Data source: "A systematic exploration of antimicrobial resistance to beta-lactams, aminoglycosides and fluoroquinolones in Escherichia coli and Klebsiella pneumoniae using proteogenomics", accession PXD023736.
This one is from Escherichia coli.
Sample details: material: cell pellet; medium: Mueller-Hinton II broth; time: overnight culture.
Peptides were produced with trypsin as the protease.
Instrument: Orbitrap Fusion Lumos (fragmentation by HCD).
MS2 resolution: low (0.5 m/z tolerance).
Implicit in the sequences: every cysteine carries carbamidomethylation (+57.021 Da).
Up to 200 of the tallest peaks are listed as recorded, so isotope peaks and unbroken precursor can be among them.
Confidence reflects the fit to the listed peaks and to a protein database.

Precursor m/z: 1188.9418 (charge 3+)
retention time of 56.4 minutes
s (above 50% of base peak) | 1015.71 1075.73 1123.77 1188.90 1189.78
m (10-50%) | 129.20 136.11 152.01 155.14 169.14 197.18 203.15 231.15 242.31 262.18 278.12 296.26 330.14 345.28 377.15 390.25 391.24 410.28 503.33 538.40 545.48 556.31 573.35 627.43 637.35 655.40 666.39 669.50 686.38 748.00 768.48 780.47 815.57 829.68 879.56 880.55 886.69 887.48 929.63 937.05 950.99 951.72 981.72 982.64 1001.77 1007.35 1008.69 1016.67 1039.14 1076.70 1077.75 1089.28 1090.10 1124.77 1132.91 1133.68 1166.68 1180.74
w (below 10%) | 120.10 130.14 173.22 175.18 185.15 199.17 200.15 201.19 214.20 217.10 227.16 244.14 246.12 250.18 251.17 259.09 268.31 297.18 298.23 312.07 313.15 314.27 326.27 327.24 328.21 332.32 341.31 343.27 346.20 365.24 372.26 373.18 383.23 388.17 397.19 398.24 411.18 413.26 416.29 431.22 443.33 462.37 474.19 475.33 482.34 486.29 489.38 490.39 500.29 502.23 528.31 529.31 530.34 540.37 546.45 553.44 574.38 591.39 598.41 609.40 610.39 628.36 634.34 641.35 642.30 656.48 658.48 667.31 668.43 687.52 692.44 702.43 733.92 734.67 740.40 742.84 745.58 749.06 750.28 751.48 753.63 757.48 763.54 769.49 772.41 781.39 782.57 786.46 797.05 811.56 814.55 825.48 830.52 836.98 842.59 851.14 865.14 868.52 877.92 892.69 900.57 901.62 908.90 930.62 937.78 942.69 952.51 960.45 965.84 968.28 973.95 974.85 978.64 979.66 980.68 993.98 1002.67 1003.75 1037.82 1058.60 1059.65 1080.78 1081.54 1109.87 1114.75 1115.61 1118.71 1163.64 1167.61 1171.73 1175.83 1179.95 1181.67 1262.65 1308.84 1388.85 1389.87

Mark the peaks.
262.18 y2 +DK, 390.25 y3 +K, 503.33 y4 +L, 666.39 y5 +Y, 780.47 y6 +N, 879.56 y7 +V, 978.64 y8 +V, 1075.73 y9 +P, 538.40 y9 2+, 1388.85 y12 +SLL, 231.15 b2 +VM, 431.22 b4 +VT, 655.40 b6 +SH, 768.48 b7 +L, 825.48 b8 +G, 748.00 b14 2+, 829.68 b15 2+ +Y, 886.69 b16 2+ +N, 950.99 b17 2+ +E, 1015.71 b18 2+ +E, 1089.28 b19 2+ +F, 129.20 y1-H2O, 244.14 y2-H2O, 372.26 y3-H2O, 1058.60 y9-NH3, 1171.73 y10-NH3, 500.29 b5-H2O, 637.35 b6-H2O, 1123.77 b20-H2O 2+, 203.15 a2, 627.43 a6, 120.10 imm(F), 136.11 imm(Y), 656.48 b6 M+1, 667.31 y5 M+1, 769.49 b7 M+1, 781.39 y6 M+1, 880.55 y7 M+1, 1059.65 y9-NH3 M+1, 1076.70 y9 M+1

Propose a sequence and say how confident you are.
VMVTSHLGRPTEGEYNEEFSLLPVVNYLKDK 0.99

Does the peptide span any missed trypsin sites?
1, namely after K29.

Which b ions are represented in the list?
b2, b4, b6, b7, b8, b14, b15, b16, b17, b18 and b19.